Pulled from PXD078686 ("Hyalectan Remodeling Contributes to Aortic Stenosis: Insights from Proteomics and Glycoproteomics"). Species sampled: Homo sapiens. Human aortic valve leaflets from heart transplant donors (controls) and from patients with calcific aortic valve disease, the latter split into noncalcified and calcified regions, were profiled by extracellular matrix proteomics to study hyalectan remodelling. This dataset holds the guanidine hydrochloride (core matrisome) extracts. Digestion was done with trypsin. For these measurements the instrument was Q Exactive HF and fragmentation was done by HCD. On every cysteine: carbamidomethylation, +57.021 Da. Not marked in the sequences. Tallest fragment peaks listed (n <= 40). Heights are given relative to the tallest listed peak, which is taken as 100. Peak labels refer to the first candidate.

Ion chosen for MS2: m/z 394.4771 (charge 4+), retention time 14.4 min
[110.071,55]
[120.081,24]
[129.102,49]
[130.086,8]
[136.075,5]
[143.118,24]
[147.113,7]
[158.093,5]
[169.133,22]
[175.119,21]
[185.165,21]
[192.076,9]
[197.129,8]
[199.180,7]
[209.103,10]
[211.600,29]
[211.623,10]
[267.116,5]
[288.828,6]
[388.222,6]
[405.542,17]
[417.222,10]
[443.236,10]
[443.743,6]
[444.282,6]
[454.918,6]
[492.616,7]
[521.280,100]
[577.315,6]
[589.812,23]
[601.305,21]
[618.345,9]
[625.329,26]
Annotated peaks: {"Imm-H": 110.071, "y1-NH3": 158.093, "y1": 175.119, "a2": 185.165, "internal-AH": 209.103, "y13(3+)": 417.222, "y9(2+)": 443.236, "y14(3+)": 454.918, "y15(3+)": 492.616, "y11(2+)": 521.280, "y12(2+)": 589.812, "y6": 601.305, "y13(2+)": 625.329}
Best candidate: VLLAHGVGARPGGQSR (confident, 99%)
Theoretical neutral mass: 1573.8801 Da; Error: -0.5 ppm; Intensity explained: 55%; Bonds covered: 8 of 15; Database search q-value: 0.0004; Neutral mass: 1573.879 Da; Residues whose order the peaks leave open: G6-V7, G8-R10, P11-S15